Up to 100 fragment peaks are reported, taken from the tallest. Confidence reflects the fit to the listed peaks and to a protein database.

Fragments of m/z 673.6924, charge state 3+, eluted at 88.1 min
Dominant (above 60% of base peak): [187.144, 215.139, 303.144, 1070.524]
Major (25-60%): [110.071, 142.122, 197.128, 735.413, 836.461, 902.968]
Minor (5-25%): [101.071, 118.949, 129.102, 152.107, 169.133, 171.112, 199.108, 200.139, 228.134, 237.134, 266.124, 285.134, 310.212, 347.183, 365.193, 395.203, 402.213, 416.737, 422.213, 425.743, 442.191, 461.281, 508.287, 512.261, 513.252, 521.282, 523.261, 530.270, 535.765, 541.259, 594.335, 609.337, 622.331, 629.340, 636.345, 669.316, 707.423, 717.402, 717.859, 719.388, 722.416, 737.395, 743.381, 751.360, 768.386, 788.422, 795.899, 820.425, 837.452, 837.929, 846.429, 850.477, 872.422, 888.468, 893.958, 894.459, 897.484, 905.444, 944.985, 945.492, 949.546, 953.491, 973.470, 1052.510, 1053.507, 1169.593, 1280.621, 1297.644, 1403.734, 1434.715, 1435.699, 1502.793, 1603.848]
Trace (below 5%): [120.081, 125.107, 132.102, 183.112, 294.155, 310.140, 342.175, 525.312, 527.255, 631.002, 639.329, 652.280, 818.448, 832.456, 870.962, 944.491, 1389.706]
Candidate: ITLTGVHQVPTENVQVHF (firm, 99%)
Chemical formula: C91H143N25O27; Mass error: -1.6 ppm; Share of listed intensity explained: 69%; Backbone bonds with an ion: 15 of 17; Protein's organism: Homo sapiens
Labelled peaks:
  303.14 y2
  402.21 y3
  530.27 y4
  629.34 y5
  743.38 y6
  872.42 y7
  973.47 y8
  1070.52 y9
  535.77 y9++
  1169.59 y10
  1297.64 y11
  1434.72 y12
  717.86 y12++
  795.90 y14++
  846.43 y15++
  902.97 y16++
  953.49 y17++
  215.14 b2
  722.42 b7
  850.48 b8
  425.74 b8++
  949.55 b9
  285.13 y2-H2O
  512.26 y4-H2O
  1052.51 y9-H2O
  1053.51 y9-NH3
  527.26 y9-NH3++
  1280.62 y11-NH3
  893.96 y16-H2O++
  894.46 y16-NH3++
  944.49 y17-H2O++
  944.99 y17-NH3++
  197.13 b2-H2O
  310.21 b3-H2O
  416.74 b8-H2O++
  187.14 a2
  171.11 int(PT-CO)
  199.11 int(PT)
  200.14 int(QV-CO)
  228.13 int(QV)
  237.13 int(VH)
  266.12 int(HQ)
  294.16 int(GVH)
  342.18 int(NVQ)
  365.19 int(VHQ)
  395.20 int(TGVH)
  422.21 int(GVHQ)
  442.19 int(PTEN)
  541.26 int(PTENV)
  669.32 int(PTENVQ)
  101.07 Q immonium
  110.07 H immonium
  120.08 F immonium
  945.49 y17-NH3++ 13C

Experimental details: The sample was obtained from Homo sapiens. Experimental condition: material: prefrontal cortex, sarkosyl-insoluble filament extract; clinical group: FTLD-TDP type C; extract: sarkosyl-insoluble, chymotrypsin digest; fraction: 1. Digested with chymotrypsin. Run on Q Exactive Plus, fragmented with HCD.